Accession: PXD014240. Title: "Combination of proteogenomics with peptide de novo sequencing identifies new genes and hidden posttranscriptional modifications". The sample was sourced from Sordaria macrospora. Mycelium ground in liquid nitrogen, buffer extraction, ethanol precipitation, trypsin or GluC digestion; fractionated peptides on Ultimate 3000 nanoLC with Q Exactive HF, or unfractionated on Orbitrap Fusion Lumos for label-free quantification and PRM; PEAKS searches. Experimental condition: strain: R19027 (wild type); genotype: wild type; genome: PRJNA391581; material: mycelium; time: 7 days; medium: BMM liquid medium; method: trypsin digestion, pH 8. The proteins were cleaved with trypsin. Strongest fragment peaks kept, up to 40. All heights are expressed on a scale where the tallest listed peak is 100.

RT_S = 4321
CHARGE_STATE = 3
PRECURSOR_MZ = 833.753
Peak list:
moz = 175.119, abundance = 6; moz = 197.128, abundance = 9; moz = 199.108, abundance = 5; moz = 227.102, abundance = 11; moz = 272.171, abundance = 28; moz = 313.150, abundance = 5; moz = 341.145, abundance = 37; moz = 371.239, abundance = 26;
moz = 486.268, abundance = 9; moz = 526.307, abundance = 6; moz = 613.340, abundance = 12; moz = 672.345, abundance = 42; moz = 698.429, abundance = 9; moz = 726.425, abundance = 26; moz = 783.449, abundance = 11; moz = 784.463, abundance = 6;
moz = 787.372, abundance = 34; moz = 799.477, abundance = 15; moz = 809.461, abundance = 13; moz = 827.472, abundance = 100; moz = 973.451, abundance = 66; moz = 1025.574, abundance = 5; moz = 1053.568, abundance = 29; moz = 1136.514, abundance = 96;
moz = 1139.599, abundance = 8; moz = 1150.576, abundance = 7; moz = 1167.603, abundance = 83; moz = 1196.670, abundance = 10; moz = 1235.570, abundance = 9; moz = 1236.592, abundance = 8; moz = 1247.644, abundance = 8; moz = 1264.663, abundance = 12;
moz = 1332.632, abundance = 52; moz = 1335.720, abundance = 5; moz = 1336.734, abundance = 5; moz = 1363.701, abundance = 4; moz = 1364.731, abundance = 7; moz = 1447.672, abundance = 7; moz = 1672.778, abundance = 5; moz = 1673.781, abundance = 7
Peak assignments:
175.119  y1 +R
272.171  y2 +P
371.239  y3 +V
486.268  y4 +D
672.345  y5 +W
787.372  y6 +D
973.451  y7 +W
1136.514  y8 +Y
1332.632  y10 +PV
1672.778  y13 +PEN
526.307  b5
613.340  b6 +S
726.425  b7 +I
827.472  b8 +T
1053.568  b10 +PE
1167.603  b11 +N
1264.663  b12 +P
809.461  b8-H2O
1150.576  b11-NH3
1247.644  b12-NH3
698.429  a7
799.477  a8
1025.574  a10
197.128  internal PV
199.108  internal TP
227.102  internal PE
341.145  internal PEN
1673.781  y13 iso1
Ranked matches:
#1 RALANSITPENPVYWDWDVPR (confident, 99%)
Chemical formula: C114H167N31O33; Theoretical neutral mass: 2498.2343 Da; Intensity explained: 90%; Cleavages seen: 15 of 20; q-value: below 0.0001; Residues the ladder does not order: R1-N5, P9-E10